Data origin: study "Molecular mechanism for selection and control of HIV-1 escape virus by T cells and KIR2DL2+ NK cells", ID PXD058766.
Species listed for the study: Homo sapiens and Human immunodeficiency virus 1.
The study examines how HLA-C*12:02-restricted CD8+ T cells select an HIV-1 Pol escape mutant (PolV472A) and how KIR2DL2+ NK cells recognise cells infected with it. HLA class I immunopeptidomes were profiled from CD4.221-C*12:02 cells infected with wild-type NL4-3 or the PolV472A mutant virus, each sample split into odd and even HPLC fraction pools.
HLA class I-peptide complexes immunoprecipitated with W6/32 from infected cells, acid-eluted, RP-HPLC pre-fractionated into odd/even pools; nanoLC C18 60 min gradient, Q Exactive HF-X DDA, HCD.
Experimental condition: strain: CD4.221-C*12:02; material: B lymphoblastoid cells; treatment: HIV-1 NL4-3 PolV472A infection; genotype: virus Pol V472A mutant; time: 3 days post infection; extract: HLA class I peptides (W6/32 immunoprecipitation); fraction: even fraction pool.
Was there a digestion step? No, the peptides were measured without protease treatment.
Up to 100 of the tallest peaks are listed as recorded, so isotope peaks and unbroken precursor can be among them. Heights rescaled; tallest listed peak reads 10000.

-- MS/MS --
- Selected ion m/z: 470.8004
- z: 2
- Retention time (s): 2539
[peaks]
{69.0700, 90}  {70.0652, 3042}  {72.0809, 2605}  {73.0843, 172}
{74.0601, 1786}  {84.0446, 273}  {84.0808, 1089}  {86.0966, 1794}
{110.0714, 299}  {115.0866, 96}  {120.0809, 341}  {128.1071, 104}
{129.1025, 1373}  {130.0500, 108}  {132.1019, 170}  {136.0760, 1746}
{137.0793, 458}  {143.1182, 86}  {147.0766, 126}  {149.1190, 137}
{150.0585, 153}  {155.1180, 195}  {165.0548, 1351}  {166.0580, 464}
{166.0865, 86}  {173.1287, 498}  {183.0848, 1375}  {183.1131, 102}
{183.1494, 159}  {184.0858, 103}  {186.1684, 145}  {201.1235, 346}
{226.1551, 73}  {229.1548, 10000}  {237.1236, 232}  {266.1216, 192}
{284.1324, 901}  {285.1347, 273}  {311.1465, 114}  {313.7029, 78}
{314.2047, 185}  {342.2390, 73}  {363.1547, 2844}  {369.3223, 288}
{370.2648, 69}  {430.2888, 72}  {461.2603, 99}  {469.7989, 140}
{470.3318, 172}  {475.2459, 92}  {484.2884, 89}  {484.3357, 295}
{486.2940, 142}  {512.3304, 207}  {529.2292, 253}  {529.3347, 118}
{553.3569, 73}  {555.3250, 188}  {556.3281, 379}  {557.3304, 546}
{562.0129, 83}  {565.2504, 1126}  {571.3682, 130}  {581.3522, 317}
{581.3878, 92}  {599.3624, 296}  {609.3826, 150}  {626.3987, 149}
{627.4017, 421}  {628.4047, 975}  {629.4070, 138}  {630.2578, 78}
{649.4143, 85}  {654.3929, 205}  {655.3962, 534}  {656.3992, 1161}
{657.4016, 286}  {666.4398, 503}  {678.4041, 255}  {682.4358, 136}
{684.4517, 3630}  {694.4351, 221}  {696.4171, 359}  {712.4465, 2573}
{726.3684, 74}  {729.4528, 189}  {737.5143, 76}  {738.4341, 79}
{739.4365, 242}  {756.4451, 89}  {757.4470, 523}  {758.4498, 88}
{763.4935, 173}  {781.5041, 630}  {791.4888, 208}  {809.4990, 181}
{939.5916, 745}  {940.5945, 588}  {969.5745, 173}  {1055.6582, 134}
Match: IKNRSLPL
Confidence: toss-up
Not ruled out: RAKGVSIPL - long shot
The evidence is split between these peptides.
Explained peaks under the best match:
70.0652 immonium P
84.0808 immonium K-NH3
86.0966 immonium L/I
132.1019 y1
229.1548 y2
342.2390 y3
484.3357 a4
512.3304 b4
571.3682 a5
581.3522 b5-H2O
599.3624 b5
684.4517 a6
694.4351 b6-H2O
712.4465 b6
781.5041 a7
791.4888 b7-H2O
809.4990 b7
940.5945 p